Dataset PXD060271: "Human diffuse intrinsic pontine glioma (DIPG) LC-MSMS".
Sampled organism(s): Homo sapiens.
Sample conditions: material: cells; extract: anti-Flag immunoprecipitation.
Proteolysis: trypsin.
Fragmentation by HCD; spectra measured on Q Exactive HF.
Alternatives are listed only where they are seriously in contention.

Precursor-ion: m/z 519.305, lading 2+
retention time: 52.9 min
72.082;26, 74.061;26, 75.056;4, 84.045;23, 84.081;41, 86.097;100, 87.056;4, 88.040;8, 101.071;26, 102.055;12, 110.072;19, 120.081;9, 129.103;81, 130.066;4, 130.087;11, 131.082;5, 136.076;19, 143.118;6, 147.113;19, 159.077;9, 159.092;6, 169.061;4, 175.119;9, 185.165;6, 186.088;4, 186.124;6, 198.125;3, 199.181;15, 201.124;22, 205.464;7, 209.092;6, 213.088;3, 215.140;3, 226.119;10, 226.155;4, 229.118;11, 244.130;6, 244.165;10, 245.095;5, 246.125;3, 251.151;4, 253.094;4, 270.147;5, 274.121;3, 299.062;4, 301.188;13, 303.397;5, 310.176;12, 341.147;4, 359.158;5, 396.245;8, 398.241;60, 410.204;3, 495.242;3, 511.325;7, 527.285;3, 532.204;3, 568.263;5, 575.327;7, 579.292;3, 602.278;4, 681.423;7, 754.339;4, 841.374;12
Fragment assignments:
| m/z | ion |
|---|---|
| 72.082 | imm. V |
| 84.045 | imm. E-18 |
| 84.081 | imm. K-17 |
| 86.097 | imm. L/I |
| 101.071 | imm. Q |
| 102.055 | imm. E |
| 129.103 | y1-18 |
| 130.087 | y1-17 |
| 147.113 | y1 |
| 186.124 | y2-18 |
| 201.124 | a2 |
| 229.118 | b2 |
| 301.188 | y3 |
| 398.241 | y4 |
| 511.325 | y5 |
| 527.285 | b5 |
Candidate sequences:
1. VEQGIIPPGK (0.99)
Molecular formula: C47H80N12O14
Backbone bonds with an ion: 5 of 9
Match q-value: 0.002
Source protein: Something about silencing protein 10 (UTP3, Q9NQZ2)
Position in protein: 251-260
Protein's organism: Homo sapiens
Termini: one end was not made by the enzyme
Residues whose order the peaks leave open: V1-E2, Q3-I5, P8-G9